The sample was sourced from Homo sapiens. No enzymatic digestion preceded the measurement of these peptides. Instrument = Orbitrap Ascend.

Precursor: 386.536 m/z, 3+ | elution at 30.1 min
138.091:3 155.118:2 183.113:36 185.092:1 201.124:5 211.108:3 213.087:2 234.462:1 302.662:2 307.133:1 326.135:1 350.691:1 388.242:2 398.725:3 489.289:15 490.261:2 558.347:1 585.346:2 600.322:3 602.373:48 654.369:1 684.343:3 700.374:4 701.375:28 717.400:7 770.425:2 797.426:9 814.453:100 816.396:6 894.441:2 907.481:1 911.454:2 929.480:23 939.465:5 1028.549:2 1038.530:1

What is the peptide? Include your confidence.
EVDPDGRRTL - almost certain, 99%

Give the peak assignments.
602.37 = y5, 717.40 = y6, 814.45 = y7, 929.48 = y8, 1028.55 = y9, 585.35 = y5-NH3, 700.37 = y6-NH3, 350.69 = y6-NH3 2+, 797.43 = y7-NH3, 398.73 = y7-H2O 2+, 211.11 = b2-H2O, 326.14 = b3-H2O, 201.12 = a2, 185.09 = internal DP-CO, 213.09 = internal DP

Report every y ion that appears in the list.
y5, y6, y7, y8 and y9.

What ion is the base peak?
m/z 814.453 = y7; the last 7 residues (PDGRRTL), charge 1+.

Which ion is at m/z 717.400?
That's y6 at m/z 717.400, in other words the last 6 residues (DGRRTL), charge 1+.

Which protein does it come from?
Dynamin-1-like protein (DNM1L, O00429), residues 202 to 211.